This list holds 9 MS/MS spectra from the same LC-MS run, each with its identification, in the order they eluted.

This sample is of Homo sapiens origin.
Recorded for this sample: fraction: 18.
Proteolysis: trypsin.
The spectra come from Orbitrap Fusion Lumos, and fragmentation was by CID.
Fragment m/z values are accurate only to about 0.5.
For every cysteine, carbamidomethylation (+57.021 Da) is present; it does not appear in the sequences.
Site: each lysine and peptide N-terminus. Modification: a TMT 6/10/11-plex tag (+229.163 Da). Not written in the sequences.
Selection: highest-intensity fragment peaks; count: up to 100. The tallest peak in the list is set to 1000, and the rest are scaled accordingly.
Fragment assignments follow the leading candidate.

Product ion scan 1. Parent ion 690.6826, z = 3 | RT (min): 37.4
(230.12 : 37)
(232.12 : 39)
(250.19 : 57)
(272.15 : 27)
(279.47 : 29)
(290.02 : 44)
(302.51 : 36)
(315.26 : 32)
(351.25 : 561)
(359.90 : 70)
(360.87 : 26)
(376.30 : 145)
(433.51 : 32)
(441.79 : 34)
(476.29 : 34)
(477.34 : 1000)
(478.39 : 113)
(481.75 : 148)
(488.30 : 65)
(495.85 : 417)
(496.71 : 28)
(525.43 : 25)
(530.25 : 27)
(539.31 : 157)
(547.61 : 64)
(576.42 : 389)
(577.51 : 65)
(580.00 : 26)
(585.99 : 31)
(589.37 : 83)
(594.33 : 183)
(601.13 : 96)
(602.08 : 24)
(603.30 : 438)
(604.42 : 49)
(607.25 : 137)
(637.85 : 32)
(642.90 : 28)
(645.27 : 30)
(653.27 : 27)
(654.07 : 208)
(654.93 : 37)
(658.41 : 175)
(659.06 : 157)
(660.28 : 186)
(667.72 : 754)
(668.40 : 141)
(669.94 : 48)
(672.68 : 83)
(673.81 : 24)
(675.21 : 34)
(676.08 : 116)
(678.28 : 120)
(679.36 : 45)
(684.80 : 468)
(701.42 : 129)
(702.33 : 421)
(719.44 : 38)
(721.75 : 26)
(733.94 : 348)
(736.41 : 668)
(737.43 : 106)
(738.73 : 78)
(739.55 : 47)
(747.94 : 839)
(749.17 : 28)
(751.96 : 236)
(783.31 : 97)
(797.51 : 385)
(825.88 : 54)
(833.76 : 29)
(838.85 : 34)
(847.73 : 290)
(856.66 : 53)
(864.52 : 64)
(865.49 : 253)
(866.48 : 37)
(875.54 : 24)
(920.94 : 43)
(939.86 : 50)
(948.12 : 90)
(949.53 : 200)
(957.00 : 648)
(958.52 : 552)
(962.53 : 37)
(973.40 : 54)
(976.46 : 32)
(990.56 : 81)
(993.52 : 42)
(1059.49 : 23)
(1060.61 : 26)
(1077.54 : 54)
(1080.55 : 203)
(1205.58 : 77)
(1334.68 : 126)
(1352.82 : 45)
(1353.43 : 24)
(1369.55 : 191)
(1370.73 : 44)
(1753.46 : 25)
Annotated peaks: 250.19 b2++, 315.26 a1, 351.25 b4++, 376.30 y1, 477.34 y2, 478.39 y2 isotope, 488.30 y6-H2O++, 495.85 b6++, 530.25 b7-H2O++, 539.31 b7++, 576.42 y3, 577.51 y3 isotope, 594.33 b8-H2O++, 603.30 b8++, 659.06 b9-H2O++, 667.72 b9++, 684.80 parent-H2O+++, 701.42 b4, 719.44 y4-NH3, 733.94 y10-H2O++, 736.41 y4, 737.43 y4 isotope, 747.94 b10++, 797.51 b11++, 838.85 b12-H2O++, 847.73 b12++, 864.52 y12++, 865.49 y5, 866.48 y5 isotope, 976.46 y6-NH3, 990.56 b6, 993.52 y6, 1059.49 b7-H2O, 1077.54 b7, 1080.55 y7, 1205.58 b8, 1334.68 b9, 1369.55 y9, 1370.73 y9 isotope
Sequences that fit: {"LRSDCESQECVTK": 0.99}
Error: -1.3 ppm | Species: Homo sapiens | Precursor neutral mass: 2069.026 Da

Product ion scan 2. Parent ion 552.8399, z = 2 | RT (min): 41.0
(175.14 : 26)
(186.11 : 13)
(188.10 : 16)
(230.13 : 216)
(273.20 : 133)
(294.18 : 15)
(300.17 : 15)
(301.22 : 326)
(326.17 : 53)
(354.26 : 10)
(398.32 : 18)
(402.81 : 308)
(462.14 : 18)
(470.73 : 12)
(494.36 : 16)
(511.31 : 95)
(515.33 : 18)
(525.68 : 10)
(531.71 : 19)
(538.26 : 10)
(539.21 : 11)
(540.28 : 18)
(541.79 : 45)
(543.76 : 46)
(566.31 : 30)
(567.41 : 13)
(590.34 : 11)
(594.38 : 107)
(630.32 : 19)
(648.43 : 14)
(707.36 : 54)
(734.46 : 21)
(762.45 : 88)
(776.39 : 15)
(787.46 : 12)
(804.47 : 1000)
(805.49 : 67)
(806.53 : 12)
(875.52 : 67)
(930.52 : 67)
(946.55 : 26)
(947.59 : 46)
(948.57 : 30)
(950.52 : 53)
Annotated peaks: 175.14 y1, 273.20 a1, 301.22 b1, 326.17 y3-NH3, 402.81 y8++, 511.31 y5, 543.76 parent-H2O++, 566.31 a4, 594.38 b4, 707.36 y7, 734.46 a6, 762.45 b6, 804.47 y8, 805.49 y8 isotope, 930.52 b8
Sequences that fit: {"APPVPAPAR": 0.99}
Error: -0.2 ppm | Species: Homo sapiens | Precursor neutral mass: 1103.665 Da

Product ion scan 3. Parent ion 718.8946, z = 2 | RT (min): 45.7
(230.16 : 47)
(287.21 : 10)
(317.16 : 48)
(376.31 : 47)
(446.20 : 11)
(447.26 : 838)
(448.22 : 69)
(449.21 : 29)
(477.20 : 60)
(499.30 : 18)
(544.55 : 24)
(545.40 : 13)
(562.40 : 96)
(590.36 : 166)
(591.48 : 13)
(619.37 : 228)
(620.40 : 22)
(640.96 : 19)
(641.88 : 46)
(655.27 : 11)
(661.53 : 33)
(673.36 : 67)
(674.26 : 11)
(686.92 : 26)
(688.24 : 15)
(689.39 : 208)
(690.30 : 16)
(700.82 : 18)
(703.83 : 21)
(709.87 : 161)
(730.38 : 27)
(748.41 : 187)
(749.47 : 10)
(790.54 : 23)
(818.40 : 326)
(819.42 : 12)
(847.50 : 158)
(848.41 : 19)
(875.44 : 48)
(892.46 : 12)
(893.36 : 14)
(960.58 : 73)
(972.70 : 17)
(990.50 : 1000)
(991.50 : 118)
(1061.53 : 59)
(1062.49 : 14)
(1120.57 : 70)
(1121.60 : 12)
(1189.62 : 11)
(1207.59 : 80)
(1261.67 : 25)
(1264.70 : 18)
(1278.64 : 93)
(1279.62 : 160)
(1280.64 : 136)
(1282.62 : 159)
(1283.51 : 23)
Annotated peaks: 317.16 b1, 376.31 y1, 447.26 y2, 448.22 y2 isotope, 477.20 b2, 562.40 y3 or a3, 590.36 b3, 591.48 b3 isotope, 619.37 y4, 620.40 y4 isotope, 689.39 b4, 690.30 b4 isotope, 709.87 parent-H2O++, 730.38 y5-H2O, 748.41 y5, 749.47 y5 isotope, 818.40 b5, 819.42 b5 isotope, 847.50 y6, 848.41 y6 isotope, 875.44 b6, 960.58 y7, 990.50 b7, 991.50 b7 isotope, 1061.53 b8, 1062.49 b8 isotope, 1120.57 y8, 1121.60 y8 isotope
Sequences that fit: {"SCLVEGDAK": 0.99}
Error: -0.0 ppm | Species: Homo sapiens | Precursor neutral mass: 1435.775 Da

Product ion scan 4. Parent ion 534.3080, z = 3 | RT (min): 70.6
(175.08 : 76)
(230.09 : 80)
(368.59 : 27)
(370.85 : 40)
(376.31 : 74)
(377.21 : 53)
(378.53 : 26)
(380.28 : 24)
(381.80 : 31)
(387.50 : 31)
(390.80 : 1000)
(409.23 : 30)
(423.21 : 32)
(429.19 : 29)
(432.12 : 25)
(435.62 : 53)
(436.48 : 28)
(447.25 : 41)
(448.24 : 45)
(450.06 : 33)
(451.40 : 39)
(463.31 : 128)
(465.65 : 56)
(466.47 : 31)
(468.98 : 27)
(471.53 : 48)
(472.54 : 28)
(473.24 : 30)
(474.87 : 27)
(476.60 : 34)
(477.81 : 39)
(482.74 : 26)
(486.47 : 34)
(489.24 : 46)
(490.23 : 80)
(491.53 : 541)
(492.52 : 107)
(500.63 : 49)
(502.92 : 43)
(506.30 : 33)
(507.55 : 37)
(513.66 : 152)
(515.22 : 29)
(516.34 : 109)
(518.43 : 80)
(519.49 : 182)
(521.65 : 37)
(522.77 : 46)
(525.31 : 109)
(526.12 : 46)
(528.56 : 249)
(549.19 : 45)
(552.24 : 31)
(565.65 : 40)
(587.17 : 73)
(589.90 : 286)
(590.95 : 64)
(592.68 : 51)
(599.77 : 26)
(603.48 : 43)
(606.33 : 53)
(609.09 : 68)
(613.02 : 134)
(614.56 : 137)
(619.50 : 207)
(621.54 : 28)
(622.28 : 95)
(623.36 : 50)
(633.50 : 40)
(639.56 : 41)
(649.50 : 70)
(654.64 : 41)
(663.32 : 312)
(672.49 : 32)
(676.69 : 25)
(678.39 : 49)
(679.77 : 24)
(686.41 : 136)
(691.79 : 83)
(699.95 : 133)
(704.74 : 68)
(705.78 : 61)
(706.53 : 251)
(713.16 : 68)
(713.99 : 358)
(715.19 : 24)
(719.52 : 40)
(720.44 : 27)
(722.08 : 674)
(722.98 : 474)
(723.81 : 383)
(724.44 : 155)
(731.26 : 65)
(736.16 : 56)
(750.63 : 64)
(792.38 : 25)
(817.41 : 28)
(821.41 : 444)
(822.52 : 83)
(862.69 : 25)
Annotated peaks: 390.80 y4++, 490.23 b2, 528.56 parent-H2O+++, 589.90 b6++, 613.02 y8++, 619.50 b3, 663.32 b7++, 706.53 b4, 713.99 b8++, 821.41 b5, 822.52 b5 isotope
Sequences that fit: {"FIESDKFTR": 0.99}
Error: -0.3 ppm | Species: Homo sapiens | Precursor neutral mass: 1599.902 Da

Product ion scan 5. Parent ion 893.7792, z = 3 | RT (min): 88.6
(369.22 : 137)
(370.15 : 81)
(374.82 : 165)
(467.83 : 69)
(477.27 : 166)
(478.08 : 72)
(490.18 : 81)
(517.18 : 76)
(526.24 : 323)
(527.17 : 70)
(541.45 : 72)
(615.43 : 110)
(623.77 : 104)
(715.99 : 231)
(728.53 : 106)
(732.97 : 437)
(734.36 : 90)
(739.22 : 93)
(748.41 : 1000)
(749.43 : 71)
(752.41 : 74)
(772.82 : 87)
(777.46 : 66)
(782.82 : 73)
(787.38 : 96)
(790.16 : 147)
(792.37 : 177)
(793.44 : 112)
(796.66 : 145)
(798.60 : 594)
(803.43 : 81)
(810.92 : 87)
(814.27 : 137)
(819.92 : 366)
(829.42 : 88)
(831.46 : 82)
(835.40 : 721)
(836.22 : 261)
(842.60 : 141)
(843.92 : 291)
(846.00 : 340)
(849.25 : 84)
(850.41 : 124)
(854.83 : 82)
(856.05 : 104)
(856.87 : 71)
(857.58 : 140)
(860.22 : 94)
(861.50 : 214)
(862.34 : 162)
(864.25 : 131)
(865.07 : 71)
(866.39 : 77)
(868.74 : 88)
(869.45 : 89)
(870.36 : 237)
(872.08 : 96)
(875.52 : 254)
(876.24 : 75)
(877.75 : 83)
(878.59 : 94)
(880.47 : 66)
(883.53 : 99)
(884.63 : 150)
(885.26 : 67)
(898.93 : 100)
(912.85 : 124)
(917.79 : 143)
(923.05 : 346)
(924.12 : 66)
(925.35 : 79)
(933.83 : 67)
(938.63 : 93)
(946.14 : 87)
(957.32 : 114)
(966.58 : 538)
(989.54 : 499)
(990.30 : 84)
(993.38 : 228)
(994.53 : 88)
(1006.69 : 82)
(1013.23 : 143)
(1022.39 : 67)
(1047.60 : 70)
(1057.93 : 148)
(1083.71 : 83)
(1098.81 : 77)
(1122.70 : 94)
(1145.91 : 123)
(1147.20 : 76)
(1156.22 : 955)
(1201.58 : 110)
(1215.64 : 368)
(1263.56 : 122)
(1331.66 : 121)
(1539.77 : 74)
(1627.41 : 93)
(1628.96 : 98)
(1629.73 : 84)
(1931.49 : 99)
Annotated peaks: 369.22 y3, 374.82 y7++, 732.97 y14++, 748.41 y7, 749.43 y7 isotope, 787.38 b12++, 835.40 y8, 836.22 y8 isotope, 843.92 b13++, 846.00 y16++, 878.59 b14-H2O++, 923.05 b15++, 966.58 b16++, 989.54 b7, 993.38 y10, 994.53 y10 isotope, 1147.20 b20-H2O++, 1156.22 b20++, 1215.64 b9
Sequences that fit: {"TPPDTTFPEPTCLSASPPNAPPR": 0.90}
Error: -2.1 ppm | Species: Homo sapiens | Precursor neutral mass: 2678.316 Da

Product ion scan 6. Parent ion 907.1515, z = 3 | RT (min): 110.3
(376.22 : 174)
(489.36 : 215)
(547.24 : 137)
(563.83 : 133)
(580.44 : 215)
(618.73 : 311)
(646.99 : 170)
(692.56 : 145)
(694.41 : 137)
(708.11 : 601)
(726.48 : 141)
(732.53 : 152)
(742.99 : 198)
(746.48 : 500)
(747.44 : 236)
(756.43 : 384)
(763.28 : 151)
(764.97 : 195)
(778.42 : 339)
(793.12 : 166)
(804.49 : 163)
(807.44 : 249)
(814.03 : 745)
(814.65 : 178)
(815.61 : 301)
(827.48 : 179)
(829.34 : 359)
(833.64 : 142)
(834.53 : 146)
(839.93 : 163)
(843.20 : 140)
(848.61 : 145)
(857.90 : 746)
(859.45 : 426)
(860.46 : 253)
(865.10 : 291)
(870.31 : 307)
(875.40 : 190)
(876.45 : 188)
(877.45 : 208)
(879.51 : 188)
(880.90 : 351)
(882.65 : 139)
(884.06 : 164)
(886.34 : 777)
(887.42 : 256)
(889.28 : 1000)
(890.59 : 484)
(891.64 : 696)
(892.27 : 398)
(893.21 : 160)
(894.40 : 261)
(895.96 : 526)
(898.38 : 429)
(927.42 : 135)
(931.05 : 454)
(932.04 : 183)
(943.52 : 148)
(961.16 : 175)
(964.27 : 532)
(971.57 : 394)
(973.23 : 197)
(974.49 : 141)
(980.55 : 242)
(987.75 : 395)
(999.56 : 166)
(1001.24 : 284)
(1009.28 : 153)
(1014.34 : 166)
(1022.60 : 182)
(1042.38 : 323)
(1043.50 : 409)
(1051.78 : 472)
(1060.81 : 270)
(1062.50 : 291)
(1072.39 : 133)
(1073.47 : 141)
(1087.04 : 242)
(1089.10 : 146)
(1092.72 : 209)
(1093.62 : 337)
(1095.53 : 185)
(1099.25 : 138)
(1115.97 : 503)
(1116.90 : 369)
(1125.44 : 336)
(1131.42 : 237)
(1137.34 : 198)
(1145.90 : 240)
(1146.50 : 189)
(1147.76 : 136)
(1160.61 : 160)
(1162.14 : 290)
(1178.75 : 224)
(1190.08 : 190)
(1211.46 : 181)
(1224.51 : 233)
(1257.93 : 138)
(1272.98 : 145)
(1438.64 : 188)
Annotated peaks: 376.22 y1, 489.36 y2, 692.56 b7++, 746.48 y4, 747.44 y4 isotope, 756.43 b8++, 814.03 b9++, 829.34 y11++, 857.90 b10++, 859.45 y5, 860.46 y5 isotope, 931.05 b11++, 987.75 b12++, 1051.78 b13++, 1093.62 y7, 1115.97 b14++
Sequences that fit: {"KSEFLCCQDSFLQEIK": 0.99}
Error: -0.1 ppm | Species: Homo sapiens | Precursor neutral mass: 2718.433 Da

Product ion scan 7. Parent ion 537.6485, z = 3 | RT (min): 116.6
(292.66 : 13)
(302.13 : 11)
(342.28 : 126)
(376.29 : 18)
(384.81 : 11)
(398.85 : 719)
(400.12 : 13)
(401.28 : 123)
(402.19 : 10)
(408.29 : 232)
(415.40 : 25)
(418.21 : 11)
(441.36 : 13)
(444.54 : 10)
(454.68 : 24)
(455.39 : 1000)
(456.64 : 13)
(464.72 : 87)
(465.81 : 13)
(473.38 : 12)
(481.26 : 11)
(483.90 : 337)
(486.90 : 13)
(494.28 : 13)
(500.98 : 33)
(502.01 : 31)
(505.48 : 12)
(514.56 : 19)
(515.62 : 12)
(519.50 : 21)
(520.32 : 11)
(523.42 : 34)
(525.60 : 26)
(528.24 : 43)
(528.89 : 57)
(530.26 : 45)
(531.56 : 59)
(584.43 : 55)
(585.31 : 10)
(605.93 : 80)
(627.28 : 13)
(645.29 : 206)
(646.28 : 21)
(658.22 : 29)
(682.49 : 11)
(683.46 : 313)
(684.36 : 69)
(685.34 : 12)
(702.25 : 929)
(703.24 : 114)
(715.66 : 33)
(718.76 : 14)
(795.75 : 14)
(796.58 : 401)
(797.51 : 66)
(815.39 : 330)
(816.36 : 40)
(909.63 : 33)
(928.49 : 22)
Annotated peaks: 342.28 b4++, 398.85 b5++, 401.28 y3, 402.19 y3 isotope, 408.29 y7++, 455.39 b6++, 464.72 y8++, 483.90 b7++, 530.26 y4, 584.43 b3, 585.31 b3 isotope, 605.93 b9++, 645.29 y5, 646.28 y5 isotope, 683.46 b4, 684.36 b4 isotope, 702.25 y6, 703.24 y6 isotope, 796.58 b5, 797.51 b5 isotope, 815.39 y7, 816.36 y7 isotope, 909.63 b6, 928.49 y8
Sequences that fit: {"LIQVLIGDEPER": 0.99}
Error: -0.3 ppm | Species: Homo sapiens | Precursor neutral mass: 1609.924 Da

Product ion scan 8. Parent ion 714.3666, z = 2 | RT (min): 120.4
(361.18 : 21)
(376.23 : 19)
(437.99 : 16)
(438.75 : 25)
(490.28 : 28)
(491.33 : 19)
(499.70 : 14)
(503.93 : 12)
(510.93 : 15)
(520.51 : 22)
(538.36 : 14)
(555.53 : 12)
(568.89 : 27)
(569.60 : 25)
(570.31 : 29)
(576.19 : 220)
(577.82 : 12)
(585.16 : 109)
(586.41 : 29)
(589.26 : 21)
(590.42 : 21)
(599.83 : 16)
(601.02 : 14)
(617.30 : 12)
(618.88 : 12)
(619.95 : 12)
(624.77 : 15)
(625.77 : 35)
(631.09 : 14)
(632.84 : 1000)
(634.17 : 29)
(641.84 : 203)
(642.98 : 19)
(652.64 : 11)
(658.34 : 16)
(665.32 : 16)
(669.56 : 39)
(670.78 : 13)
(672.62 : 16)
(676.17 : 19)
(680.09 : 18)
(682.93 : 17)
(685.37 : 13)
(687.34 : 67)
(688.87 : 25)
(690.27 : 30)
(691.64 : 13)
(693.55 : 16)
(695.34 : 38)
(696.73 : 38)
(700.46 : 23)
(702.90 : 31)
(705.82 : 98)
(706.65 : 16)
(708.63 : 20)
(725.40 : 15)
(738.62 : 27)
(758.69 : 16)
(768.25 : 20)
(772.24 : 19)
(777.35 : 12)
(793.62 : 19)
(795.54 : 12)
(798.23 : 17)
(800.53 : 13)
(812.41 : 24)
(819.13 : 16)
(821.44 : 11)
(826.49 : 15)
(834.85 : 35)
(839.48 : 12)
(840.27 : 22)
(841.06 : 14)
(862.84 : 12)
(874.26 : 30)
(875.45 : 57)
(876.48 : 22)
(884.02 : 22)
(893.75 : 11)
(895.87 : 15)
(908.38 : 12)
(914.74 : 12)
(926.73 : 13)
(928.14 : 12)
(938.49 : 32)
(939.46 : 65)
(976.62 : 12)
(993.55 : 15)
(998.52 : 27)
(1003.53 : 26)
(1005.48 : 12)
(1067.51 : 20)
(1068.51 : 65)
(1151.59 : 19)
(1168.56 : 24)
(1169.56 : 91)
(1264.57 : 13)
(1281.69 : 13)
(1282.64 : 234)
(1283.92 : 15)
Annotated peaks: 361.18 y3, 490.28 y4, 589.26 y5, 938.49 b6, 1067.51 b7, 1168.56 b8
Sequences that fit: {"EFDAFVETLQ": 0.90}
Error: +0.2 ppm | Species: Homo sapiens | Precursor neutral mass: 1426.719 Da

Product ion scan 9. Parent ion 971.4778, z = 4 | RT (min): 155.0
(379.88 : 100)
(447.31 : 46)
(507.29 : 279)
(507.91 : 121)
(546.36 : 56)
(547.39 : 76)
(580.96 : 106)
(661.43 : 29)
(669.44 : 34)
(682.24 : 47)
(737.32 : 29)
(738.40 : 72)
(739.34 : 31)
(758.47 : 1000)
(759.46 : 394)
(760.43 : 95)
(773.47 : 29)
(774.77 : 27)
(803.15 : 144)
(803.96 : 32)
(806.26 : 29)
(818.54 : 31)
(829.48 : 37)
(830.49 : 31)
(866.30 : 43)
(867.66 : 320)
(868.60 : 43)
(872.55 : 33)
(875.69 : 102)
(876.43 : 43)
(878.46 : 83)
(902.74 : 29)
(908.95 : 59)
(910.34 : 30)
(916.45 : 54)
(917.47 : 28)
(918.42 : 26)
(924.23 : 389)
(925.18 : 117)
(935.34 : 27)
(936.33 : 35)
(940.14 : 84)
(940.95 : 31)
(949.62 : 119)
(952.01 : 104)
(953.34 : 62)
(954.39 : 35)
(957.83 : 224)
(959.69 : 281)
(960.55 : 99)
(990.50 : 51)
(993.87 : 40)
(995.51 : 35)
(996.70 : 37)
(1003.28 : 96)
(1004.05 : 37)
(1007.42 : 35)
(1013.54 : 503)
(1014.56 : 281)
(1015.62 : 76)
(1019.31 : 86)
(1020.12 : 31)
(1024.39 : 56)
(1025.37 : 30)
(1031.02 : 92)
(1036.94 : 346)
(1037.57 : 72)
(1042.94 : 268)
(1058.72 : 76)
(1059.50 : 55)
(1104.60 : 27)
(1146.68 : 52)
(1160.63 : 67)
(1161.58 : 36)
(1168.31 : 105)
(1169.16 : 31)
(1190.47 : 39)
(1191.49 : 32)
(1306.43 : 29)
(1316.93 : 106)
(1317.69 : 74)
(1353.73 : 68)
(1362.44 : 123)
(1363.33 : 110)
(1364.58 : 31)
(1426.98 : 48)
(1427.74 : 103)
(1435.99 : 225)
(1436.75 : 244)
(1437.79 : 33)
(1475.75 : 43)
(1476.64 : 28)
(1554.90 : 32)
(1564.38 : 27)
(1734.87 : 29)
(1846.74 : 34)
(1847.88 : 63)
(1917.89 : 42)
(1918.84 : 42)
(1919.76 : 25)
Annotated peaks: 379.88 y5++, 447.31 y2, 507.29 y8++, 546.36 y3, 547.39 b3, 580.96 y9++, 661.43 y4, 758.47 y5, 759.46 y5 isotope, 773.47 b5, 803.15 b12++, 829.48 y6, 867.66 b13++, 875.69 y14++, 916.45 y7, 917.47 y7 isotope, 924.23 b14++, 940.14 y15++, 959.69 b15++, 995.51 y8-H2O, 1003.28 b16++, 1013.54 y8, 1014.56 y8 isotope, 1019.31 y17++, 1104.60 b8, 1160.63 y9, 1161.58 y9 isotope, 1168.31 b19++, 1316.93 y22-H2O++ or y22-NH3++, 1362.44 b22++ or b10, 1435.99 b23++, 1475.75 b11, 1476.64 b11 isotope, 1846.74 b14, 1917.89 b15, 1918.84 b15 isotope
Sequences that fit: {"IGFPETTEEELEEIASENSDCIFPSAPDVKA": 0.99}
Error: +0.3 ppm | Species: Homo sapiens | Precursor neutral mass: 3881.882 Da